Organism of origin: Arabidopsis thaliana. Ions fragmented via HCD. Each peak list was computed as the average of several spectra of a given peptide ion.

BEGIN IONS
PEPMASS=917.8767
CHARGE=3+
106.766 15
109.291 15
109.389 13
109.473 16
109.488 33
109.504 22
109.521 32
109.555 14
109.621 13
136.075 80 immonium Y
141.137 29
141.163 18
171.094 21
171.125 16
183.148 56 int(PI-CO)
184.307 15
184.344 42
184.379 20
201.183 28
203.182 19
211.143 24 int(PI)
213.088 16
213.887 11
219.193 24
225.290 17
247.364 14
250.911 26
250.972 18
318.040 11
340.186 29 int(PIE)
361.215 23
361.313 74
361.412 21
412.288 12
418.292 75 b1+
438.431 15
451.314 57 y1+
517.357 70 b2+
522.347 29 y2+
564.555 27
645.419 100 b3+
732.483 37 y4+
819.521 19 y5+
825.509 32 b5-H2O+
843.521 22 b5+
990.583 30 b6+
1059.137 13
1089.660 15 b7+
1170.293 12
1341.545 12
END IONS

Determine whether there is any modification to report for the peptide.
Yes, it has an iTRAQ 8-plex tag on the N-terminus and an iTRAQ 8-plex tag on K19.

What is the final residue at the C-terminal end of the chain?
Lysine, i.e. K.

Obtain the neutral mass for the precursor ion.
2750.608 Da. Working: subtract the proton mass 1.00728 from the m/z, then multiply by 3.

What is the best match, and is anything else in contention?
[+304.2054]-LVQPTFVLDYPIEISPLAK[+304.2054]
Est. probability: 99%

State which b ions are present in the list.
b1, b2, b3, b5, b6 and b7.

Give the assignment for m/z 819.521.
m/z 819.521 = y5+; the last 5 residues (SPLAK), charge 1+.